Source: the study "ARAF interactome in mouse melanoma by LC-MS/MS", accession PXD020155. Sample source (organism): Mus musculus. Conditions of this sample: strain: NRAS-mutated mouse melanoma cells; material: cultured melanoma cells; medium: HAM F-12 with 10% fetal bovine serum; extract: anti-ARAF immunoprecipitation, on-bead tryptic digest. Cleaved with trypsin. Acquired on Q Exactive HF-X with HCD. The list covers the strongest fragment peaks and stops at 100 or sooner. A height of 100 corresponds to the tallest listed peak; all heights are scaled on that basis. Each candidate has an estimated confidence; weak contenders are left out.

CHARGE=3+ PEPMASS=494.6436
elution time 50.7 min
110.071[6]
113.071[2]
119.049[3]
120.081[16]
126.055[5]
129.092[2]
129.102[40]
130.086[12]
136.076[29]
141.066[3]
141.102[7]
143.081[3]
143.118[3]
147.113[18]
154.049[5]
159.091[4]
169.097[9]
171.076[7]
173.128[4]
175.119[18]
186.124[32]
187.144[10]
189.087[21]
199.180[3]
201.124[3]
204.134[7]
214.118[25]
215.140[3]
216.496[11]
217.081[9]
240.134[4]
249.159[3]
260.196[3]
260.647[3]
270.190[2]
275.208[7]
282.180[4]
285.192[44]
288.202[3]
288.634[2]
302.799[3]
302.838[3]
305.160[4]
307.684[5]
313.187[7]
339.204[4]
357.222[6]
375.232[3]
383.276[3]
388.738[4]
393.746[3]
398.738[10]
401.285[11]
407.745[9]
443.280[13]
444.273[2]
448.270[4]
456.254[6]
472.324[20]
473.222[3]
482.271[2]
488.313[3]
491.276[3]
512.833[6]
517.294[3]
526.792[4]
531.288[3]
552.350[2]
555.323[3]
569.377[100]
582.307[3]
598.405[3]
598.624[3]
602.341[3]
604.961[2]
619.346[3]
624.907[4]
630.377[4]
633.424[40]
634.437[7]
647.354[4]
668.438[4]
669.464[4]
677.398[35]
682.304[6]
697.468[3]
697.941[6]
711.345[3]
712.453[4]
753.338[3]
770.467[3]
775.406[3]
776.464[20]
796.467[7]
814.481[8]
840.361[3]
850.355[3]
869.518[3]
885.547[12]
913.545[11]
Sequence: SEKIRVTVPALLR, 99%
Mods: none | Precursor error: +0.0 ppm | Cleavages seen: 11 of 12 | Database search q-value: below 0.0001 | Source protein: N-acyl-aromatic-L-amino acid amidohydrolase (carboxylate-forming) (Acy3, Q91XE4) | Protein's organism: Mus musculus
What each peak is:
175.12: y1
288.20: y2
401.29: y3
472.32: y4
569.38: y5
285.19: y5++
668.44: y6
512.83: y9++
633.42: y11++
697.94: y12++
217.08: b2
307.68: b5++
357.22: b6++
814.48: b7
407.75: b7++
913.55: b8
270.19: y2-H2O
383.28: y3-H2O
552.35: y5-NH3
624.91: y11-NH3++
796.47: b7-H2O
398.74: b7-H2O++
448.27: b8-H2O++
189.09: a2
885.55: a8
141.10: int. PA-CO
169.10: int. PA
173.13: int. VT-CO
201.12: int. VT
282.18: int. PAL